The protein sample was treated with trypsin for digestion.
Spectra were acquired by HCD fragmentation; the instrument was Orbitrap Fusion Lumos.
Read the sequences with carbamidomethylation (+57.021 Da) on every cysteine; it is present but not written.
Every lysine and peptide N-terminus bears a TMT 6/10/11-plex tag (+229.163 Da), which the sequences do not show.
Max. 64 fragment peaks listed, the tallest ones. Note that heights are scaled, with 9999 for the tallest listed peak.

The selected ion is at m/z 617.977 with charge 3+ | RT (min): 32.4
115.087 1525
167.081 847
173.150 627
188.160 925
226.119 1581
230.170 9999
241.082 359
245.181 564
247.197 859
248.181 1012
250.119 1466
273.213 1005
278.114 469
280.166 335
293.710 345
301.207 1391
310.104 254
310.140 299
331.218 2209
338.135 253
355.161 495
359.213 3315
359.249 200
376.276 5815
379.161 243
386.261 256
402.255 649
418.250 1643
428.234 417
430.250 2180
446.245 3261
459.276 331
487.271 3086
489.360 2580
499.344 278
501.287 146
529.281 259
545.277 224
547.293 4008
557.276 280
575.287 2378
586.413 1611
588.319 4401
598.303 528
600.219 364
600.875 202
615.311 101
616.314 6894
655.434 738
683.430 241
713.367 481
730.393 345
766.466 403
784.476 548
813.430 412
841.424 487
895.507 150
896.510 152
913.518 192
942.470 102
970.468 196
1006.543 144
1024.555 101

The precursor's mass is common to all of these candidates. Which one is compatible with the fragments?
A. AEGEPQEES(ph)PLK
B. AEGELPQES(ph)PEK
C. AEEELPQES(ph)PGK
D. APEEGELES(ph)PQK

Choice A (AEGEPQEES(ph)PLK).

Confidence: 99%
Fragment ions: 230.170 whole tag, 616.314 b4, 376.276 y1, 588.319 a4, 487.271 b3, 489.360 y2, 430.250 b2, 586.413 y3, 301.207 b1, 273.213 a1, 655.434 y4-98, 402.255 a2, 245.181 y2^2+, 784.476 y5-98, 598.303 b4-18, 355.161 internal EPQ, 841.424 b6, 713.367 b5, 813.430 a6, 293.710 y3^2+, 459.276 a3, 359.249 y1-17, 970.468 b7, 913.518 y6-98, 942.470 a7